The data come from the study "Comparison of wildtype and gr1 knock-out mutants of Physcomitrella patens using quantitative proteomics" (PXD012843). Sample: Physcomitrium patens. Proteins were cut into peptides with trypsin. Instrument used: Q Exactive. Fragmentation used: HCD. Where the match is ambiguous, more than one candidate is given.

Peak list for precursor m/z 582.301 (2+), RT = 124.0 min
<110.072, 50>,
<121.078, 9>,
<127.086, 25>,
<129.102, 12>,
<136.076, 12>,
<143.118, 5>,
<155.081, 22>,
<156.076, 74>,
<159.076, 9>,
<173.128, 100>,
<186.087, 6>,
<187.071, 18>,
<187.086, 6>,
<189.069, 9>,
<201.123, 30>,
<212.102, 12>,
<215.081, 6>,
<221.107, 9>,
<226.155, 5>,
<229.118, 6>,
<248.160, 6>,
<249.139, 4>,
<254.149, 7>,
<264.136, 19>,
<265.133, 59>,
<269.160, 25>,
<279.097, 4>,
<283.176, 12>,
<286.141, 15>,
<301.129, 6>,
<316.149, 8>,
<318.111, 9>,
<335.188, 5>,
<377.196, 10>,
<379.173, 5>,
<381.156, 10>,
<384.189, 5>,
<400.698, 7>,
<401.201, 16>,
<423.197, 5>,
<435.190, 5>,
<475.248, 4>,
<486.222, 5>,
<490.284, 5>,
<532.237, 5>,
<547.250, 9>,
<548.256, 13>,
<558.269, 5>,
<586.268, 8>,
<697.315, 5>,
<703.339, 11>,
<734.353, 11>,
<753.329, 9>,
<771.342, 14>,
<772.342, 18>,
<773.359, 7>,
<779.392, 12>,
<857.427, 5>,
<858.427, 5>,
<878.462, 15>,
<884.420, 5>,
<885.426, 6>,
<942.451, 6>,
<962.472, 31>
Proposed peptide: DAVVVEADAFK, 90%
Chemical formula: C52H82N12O18 | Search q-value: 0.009
Assignments:
mz,ion
779.392,y7
878.462,y8
187.071,b2
286.141,b3
129.102,y1-H2O
159.076,a2